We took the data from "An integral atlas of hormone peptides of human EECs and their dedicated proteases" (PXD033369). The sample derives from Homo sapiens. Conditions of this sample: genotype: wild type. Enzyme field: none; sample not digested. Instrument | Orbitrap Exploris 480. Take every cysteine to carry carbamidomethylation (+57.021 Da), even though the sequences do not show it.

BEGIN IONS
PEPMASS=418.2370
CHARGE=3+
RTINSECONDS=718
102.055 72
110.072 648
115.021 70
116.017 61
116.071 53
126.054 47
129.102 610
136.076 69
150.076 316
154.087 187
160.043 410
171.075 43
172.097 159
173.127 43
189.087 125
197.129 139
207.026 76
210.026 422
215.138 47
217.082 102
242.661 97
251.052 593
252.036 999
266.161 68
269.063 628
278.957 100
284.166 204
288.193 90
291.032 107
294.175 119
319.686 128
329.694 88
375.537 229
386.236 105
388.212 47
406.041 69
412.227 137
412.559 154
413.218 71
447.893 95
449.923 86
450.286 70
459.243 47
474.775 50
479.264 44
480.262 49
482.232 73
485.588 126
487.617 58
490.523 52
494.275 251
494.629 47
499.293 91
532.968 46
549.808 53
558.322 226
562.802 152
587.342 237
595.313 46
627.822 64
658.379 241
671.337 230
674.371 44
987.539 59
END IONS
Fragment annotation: 294.175 y2 +FK, 450.286 y3 +R, 587.342 y4 +H, 658.379 y5 +A, 329.694 y5 2+, 386.236 y6 2+ +I, 987.539 y8 +SE, 494.275 y8 2+, 558.322 y9 2+ +K, 266.161 b2 +HK, 482.232 b4 +SE, 595.313 b5 +I, 480.262 b8 2+ +AHR, 129.102 y1-H2O, 549.808 y9-NH3 2+, 412.227 precursor-H2O 3+, 412.559 precursor-NH3 3+, 102.055 imm. E, 110.072 imm. H
Proposed peptide: HKSEIAHRFK
Match confidence: almost certain
Could also be: -
Chemical formula: C56H89N19O14
Theoretical neutral mass: 1251.6836 Da
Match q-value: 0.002
Precursor neutral mass: 1251.689 Da
Order not shown by the fragments: S3-E4, F9-K10